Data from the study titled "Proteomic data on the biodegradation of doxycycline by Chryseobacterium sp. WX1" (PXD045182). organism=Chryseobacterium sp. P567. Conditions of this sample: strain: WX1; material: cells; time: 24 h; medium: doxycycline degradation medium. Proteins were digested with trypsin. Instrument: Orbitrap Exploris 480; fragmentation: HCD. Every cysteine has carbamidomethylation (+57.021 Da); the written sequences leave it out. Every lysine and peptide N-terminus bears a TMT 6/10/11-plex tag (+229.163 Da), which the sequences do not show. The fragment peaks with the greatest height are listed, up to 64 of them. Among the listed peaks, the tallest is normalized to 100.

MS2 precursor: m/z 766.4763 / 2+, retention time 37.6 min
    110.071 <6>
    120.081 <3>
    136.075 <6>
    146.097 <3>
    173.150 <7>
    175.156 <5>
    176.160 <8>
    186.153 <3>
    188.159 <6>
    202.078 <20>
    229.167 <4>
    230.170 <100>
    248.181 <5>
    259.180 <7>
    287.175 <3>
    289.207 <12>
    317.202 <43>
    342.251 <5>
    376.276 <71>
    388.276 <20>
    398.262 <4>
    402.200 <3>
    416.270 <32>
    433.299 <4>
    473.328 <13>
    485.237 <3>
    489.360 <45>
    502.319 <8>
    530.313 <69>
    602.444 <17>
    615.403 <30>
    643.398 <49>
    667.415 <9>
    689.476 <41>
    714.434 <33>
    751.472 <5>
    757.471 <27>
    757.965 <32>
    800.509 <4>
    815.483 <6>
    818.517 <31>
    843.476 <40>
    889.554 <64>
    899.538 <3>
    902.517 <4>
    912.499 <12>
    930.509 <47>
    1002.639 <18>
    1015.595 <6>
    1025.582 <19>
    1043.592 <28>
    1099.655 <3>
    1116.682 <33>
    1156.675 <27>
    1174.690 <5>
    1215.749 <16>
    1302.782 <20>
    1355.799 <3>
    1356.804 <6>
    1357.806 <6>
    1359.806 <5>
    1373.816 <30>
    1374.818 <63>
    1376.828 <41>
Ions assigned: 230.17 = tag ion, 289.21 = a1, 317.20 = b1, 376.28 = y1, 388.28 = a2, 398.26 = b2-H2O, 416.27 = b2, 489.36 = y2, 502.32 = a3, 530.31 = b3, 602.44 = y3, 615.40 = a4, 643.40 = b4, 689.48 = y4, 714.43 = b5, 757.47 = prec-H2O^2+, 757.97 = prec-NH3^2+, 800.51 = y5-H2O, 815.48 = a6, 818.52 = y5, 843.48 = b6, 889.55 = y6, 902.52 = a7, 912.50 = b7-H2O, 930.51 = b7, 1002.64 = y7, 1015.60 = a8, 1025.58 = b8-H2O, 1043.59 = b8, 1099.66 = y8-NH3, 1116.68 = y8, 1156.68 = b9, 1215.75 = y9
Candidate peptides:
1. SVNIAESILK	0.99
Mods: only the fixed ones
Molecular formula: C63[13C]8H124N14[15N]2O20
Matched intensity: 76%
Backbone bonds with an ion: 9 of 9
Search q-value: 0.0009
Precursor neutral mass: 1530.938 Da
Residues whose order the peaks leave open: none